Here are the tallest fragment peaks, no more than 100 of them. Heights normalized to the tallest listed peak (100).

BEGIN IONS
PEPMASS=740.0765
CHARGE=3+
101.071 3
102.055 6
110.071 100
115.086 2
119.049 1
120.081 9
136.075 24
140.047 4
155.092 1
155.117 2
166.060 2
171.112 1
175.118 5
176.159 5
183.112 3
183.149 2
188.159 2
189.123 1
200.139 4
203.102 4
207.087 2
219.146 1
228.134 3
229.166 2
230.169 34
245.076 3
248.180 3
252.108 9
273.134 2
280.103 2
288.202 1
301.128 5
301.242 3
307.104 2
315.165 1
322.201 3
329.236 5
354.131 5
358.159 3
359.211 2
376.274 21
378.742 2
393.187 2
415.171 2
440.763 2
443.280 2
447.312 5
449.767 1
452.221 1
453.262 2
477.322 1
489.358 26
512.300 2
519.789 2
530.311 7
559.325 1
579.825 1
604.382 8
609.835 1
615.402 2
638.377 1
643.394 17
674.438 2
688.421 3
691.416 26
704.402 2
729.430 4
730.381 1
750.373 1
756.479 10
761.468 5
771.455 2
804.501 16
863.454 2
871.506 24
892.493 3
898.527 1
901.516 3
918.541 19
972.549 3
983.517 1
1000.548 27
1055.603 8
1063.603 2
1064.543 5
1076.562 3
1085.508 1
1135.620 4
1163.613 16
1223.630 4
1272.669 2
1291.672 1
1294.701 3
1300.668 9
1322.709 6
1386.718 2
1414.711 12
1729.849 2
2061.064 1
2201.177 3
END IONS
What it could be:
- [TMT6plex]-VNSIIDEYHNISDLK[TMT6plex] - 0.99
Formula: C93[13C]8H162N22[15N]2O31; Theoretical neutral mass: 2217.2047 Da; Mass error: +1.3 ppm; Bonds covered: 14 of 14; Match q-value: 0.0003; Protein match: Eukaryotic translation initiation factor 4 gamma 2 (NEMVEDRAFT_v1g130495, A7ST03); Position in protein: 466-480; Protein's organism: Nematostella vectensis; Measured neutral mass: 2217.208 Da
Assigned peaks: 102.055 -> imm(E), 110.071 -> imm(H), 136.075 -> imm(Y), 200.139 -> int NI-CO, 228.134 -> int NI, 230.169 -> cleaved tag, 245.076 -> int DE, 252.108 -> int HN, 273.134 -> int YH-CO, 301.128 -> int YH, 301.242 -> a1, 315.165 -> int NSI, 329.236 -> b1, 358.159 -> int IDE, 376.274 -> y1, 415.171 -> int YHN, 443.280 -> b2, 452.221 -> int HNIS, 489.358 -> y2, 512.300 -> b3-H2O, 519.789 -> y7-NH3^2+, 530.311 -> b3, 604.382 -> y3, 609.835 -> y8^2+, 615.402 -> a4, 643.394 -> b4, 691.416 -> y4, 756.479 -> b5, 804.501 -> y5, 871.506 -> b6, 901.516 -> y6-NH3, 918.541 -> y6, 972.549 -> a7, 983.517 -> b7-NH3, 1000.548 -> b7, 1055.603 -> y7, 1135.620 -> a8, 1163.613 -> b8, 1272.669 -> a9, 1300.668 -> b9, 1386.718 -> a10, 1414.711 -> b10, 1729.849 -> b13

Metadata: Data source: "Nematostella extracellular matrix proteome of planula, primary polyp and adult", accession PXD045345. Material from Nematostella vectensis was analysed. Sample details: material: decellularized mesoglea (extracellular matrix). The enzyme used for digestion was trypsin. Acquisition was done on Q Exactive.